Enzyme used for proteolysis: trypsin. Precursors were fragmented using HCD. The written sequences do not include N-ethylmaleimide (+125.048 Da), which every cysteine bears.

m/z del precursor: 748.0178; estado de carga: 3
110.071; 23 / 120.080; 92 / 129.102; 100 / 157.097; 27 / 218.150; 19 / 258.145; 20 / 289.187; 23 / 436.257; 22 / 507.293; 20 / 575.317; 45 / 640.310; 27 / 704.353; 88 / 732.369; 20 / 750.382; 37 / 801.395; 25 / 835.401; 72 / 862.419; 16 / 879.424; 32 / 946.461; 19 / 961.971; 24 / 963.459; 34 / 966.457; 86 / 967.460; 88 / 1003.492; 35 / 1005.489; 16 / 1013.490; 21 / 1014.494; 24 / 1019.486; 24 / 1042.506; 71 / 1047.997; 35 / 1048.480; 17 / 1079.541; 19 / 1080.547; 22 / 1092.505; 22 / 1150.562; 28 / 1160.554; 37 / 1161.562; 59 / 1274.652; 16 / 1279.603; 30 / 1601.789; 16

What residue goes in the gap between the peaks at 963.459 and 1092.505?
Peak-to-peak difference 129.046; matches glutamate (E), residue mass 129.043.

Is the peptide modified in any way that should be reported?
No modification to report.

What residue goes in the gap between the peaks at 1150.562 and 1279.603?
It works out to 129.041, which fits glutamate (E) (residue mass 129.043).

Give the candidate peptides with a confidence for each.
FGDSERPLTFEQMESEIAR
P(correct): 99%

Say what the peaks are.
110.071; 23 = ? / 120.080; 92 = Imm-F / 129.102; 100 = ? / 157.097; 27 = ? / 218.150; 19 = ? / 258.145; 20 = ? / 289.187; 23 = ? / 436.257; 22 = ? / 507.293; 20 = ? / 575.317; 45 = y_5+ / 640.310; 27 = b_11++ / 704.353; 88 = ? / 732.369; 20 = ? / 750.382; 37 = ? / 801.395; 25 = ? / 835.401; 72 = y_7+ / 862.419; 16 = ? / 879.424; 32 = ? / 946.461; 19 = ? / 961.971; 24 = y_16++ / 963.459; 34 = y_8+ / 966.457; 86 = ? / 967.460; 88 = ? / 1003.492; 35 = b_9+ / 1005.489; 16 = ? / 1013.490; 21 = ? / 1014.494; 24 = ? / 1019.486; 24 = y_17++ / 1042.506; 71 = ? / 1047.997; 35 = y_18++ / 1048.480; 17 = ? / 1079.541; 19 = ? / 1080.547; 22 = ? / 1092.505; 22 = y_9+ / 1150.562; 28 = b_10+ / 1160.554; 37 = ? / 1161.562; 59 = ? / 1274.652; 16 = ? / 1279.603; 30 = b_11+ / 1601.789; 16 = ?
Another precursor seems to contribute: GVTMIHPGYGFLSENEAFAAK, 3+, precursor 747.03. Ions: 157.097 b_2+, 218.150 y_2+, 258.145 b_3+, 289.187 y_3+, 436.257 y_4+, 507.293 y_5+, 750.382 y_7+, 879.424 y_8+, 966.457 y_9+, 1013.490 b_10+, 1079.541 y_10+, 1160.554 b_11+